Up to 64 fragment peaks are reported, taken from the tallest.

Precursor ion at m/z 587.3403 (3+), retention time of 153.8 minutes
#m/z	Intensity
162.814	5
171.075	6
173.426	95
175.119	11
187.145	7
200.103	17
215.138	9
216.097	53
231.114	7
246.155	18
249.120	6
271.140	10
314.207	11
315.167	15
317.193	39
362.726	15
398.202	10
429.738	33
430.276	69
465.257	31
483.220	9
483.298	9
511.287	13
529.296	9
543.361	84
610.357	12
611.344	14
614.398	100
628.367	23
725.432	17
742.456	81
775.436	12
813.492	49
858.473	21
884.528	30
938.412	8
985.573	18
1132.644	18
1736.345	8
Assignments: 175.119 (y1), 246.155 (y2), 317.193 (y3), 430.276 (y4), 543.361 (y5), 614.398 (y6), 742.456 (y7), 813.492 (y8), 884.528 (y9), 985.573 (y10), 1132.644 (y11), 216.097 (b2), 315.167 (b3), 529.296 (b5), 628.367 (b6), 775.436 (b7), 725.432 (y7-NH3), 398.202 (b4-H2O), 511.287 (b5-H2O), 610.357 (b6-H2O), 611.344 (b6-NH3), 858.473 (b8-H2O), 187.145 (internal TL-CO), 200.103 (internal AQ), 215.138 (internal TL), 271.140 (internal AAQ), 314.207 (internal VTL)
Interpretation: TNVTLVFTAAQALLAAR
Match confidence: 99%
Calculated mass: 1758.9992 Da
Mass error: -0.1 ppm
Share of listed intensity explained: 77%
Measured neutral mass: 1758.999 Da
Residues the ladder does not order: T1-N2, T4-L5

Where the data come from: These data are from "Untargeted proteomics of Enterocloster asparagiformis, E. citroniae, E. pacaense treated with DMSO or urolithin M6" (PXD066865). Sample conditions: material: cell lysate; treatment: vehicle (DMSO); time: 4 h. Digestion enzyme: trypsin. Mass spectrometer: Orbitrap Fusion.